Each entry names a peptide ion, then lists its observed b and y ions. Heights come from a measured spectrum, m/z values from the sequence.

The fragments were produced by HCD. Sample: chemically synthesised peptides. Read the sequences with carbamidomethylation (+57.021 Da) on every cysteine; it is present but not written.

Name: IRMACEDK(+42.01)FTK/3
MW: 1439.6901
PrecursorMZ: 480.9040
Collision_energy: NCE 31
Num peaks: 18
147.1128 38 y1
201.1201 14 b3^2+
236.6387 3 b4^2+
248.1605 34 y2
270.1924 28 b2
316.6540 3 b5^2+
395.2289 34 y3
401.2329 21 b3
472.2701 100 b4
565.3344 47 y4
632.3007 38 b5
664.3103 12 y10^2+
680.3614 59 y5
761.3433 9 b6
809.4039 41 y6
876.3702 14 b7
969.4346 3 y7
1046.4757 9 b8

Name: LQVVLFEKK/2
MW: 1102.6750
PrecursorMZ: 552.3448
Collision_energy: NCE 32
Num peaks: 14
147.1128 6 y1
242.1499 95 b2
275.2078 21 y2
341.2183 22 b3
382.2393 1 y6^2+
404.2504 8 y3
431.7735 2 y7^2+
440.2867 4 b4
495.8028 6 y8^2+
551.3188 20 y4
664.4028 31 y5
763.4713 51 y6
862.5397 100 y7
990.5983 7 y8

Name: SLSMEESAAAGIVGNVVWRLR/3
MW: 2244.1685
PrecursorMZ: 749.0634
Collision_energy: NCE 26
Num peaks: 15
175.1190 2 y1
201.1234 25 b2
288.1554 15 b3
419.1959 2 b4
548.2385 3 b5
606.3722 2 y10^2+
634.8829 8 y11^2+
670.4015 10 y12^2+
705.9200 19 y13^2+
741.4386 17 y14^2+
784.9547 39 y15^2+
849.4759 49 y16^2+
913.9972 65 y17^2+
979.5175 30 y18^2+
1023.0334 100 y19^2+

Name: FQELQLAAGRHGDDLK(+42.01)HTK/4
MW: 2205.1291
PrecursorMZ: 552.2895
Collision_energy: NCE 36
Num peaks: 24
147.1128 38 y1
248.1605 18 y2
276.1343 40 b2
385.2194 23 y3
405.1768 32 b3
483.2515 6 y13^3+
518.2609 19 b4
520.9462 2 y14^3+
546.7753 3 y9^2+
551.2778 6 b15^3+
555.3250 8 y4
624.8258 2 y10^2+
646.3195 10 b5
653.3365 24 y11^2+
668.4090 13 y5
687.3484 2 b18^3+
688.8551 65 y12^2+
724.3737 100 y13^2+
780.9157 54 y14^2+
783.4359 8 y6
844.9450 14 y15^2+
901.4778 6 b8
955.4843 6 y8
1092.5432 3 y9

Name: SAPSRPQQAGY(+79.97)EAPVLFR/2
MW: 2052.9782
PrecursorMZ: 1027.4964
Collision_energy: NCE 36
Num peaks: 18
175.1190 100 y1
322.1874 36 y2
435.2714 57 y3
499.2623 75 b5
631.3926 63 y5
676.7852 14 b12^2+
702.4297 87 y6
712.3037 13 b13^2+
724.3737 13 b7
778.3689 82 y13^2+
856.4194 10 y14^2+
923.4694 29 b9
948.4619 85 y16^2+
1131.5234 36 y9
1202.5605 37 y10
1352.5631 17 b12
1423.6002 44 b13
1555.7305 54 y13

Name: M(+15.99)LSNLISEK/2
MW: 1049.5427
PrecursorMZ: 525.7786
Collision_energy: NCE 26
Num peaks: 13
147.1128 5 y1
261.1267 32 b2
276.1554 5 y2
348.1588 6 b3
363.1874 37 y3
462.2017 1 b4
476.2715 15 y4
575.2858 9 b5
589.3555 6 y5
688.3698 3 b6
703.3985 17 y6
790.4305 100 y7
903.5146 13 y8

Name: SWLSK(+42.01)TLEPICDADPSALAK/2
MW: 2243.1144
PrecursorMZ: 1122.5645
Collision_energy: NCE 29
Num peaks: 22
147.1128 3 y1
218.1499 7 y2
274.1186 35 b2
331.2340 6 y3
387.2027 17 b3
402.2711 4 y4
474.2347 5 b4
586.3559 95 y6
629.3108 4 y12^2+
644.3402 5 b5
701.3828 9 y7
745.3879 7 b6
772.4199 9 y8
858.4720 4 b7
887.4469 8 y9
987.5146 7 b8
1047.4775 16 y10
1160.5616 1 y11
1257.6144 100 y12
1386.6570 26 y13
1499.7410 15 y14
1600.7887 12 y15

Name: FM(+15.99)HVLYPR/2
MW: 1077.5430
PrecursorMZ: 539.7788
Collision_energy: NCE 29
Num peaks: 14
175.1190 4 y1
272.1717 19 y2
295.1111 14 b2
392.7269 100 y6^2+
432.1700 17 b3
435.2350 26 y3
466.2446 18 y7^2+
531.2384 14 b4
548.3191 63 y4
644.3225 8 b5
647.3875 43 y5
784.4464 76 y6
807.3858 5 b6
931.4818 1 y7

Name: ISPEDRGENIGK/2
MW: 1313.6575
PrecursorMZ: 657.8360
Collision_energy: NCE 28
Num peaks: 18
147.1128 4 y1
201.1234 9 b2
204.1343 16 y2
317.2183 4 y3
431.2613 3 y4
444.7303 3 y8^2+
499.7305 2 b9^2+
557.7780 100 y10^2+
601.2940 35 y11^2+
773.4265 5 y7
884.4108 4 b8
888.4534 3 y8
998.4537 7 b9
1017.4960 2 y9
1111.5378 9 b10
1114.5487 18 y10
1168.5593 6 b11
1201.5808 3 y11